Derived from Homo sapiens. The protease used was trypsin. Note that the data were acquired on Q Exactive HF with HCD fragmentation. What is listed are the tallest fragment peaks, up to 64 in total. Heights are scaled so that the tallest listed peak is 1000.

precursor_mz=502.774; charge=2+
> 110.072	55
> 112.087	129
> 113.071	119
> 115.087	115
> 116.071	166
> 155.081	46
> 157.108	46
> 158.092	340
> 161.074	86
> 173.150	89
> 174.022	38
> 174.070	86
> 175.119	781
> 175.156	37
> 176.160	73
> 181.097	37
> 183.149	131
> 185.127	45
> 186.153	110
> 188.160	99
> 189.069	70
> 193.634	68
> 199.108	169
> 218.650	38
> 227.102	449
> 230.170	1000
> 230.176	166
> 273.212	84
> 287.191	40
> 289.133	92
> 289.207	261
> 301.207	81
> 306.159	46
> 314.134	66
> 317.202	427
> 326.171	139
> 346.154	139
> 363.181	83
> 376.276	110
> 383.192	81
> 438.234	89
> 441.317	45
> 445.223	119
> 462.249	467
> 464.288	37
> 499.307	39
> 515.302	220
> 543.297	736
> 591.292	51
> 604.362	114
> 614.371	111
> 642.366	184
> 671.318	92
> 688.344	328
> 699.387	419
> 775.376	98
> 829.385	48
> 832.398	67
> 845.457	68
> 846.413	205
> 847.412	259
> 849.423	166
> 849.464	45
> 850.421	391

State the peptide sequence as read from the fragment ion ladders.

Neutral mass 1003.533 Da (precursor m/z 502.774, 2+).

The y ions, taken from the C-terminus, build up from water plus a proton (19.018):
y1 175.119: +156.101 = R
y2 306.159: +131.040 = M
y3 363.181: +57.022 = G
y4 462.249: +99.068 = V
y5 591.292: +129.043 = E
y6 688.344: +97.052 = P
Subtracting the last y ion from MH+: 316.20 = S with the terminal +229.16

Reading the b ions from the N-terminus, with a proton (1.007) as the start:
b1 317.202: +316.195 = S with the terminal +229.16
b3 543.297: +226.095 = a gap (could be E + P, in either order)
b4 642.366: +99.069 = V
b5 699.387: +57.021 = G
Step from the last b ion to MH+ less water: 287.14 = a gap (could be M + R, or T + W, in either order)

With a calculated mass of 1003.532 Da, [TMT6plex]-SPEVGMR is the matched peptide.

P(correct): 99%
Peak assignments: 175.119 y1, 306.159 y2, 363.181 y3, 462.249 y4, 591.292 y5, 688.344 y6, 317.202 b1, 543.297 b3, 642.366 b4, 699.387 b5, 157.108 y1-H2O, 158.092 y1-NH3, 289.133 y2-NH3, 346.154 y3-NH3, 445.223 y4-NH3, 671.318 y6-NH3, 289.207 a1, 515.302 a3, 614.371 a4, 161.074 internal GM-CO, 189.069 internal GM, 199.108 internal PE-CO, 227.102 internal PE, 326.171 internal PEV, 383.192 internal PEVG, 112.087 imm R-NH3, 230.170 cleaved tag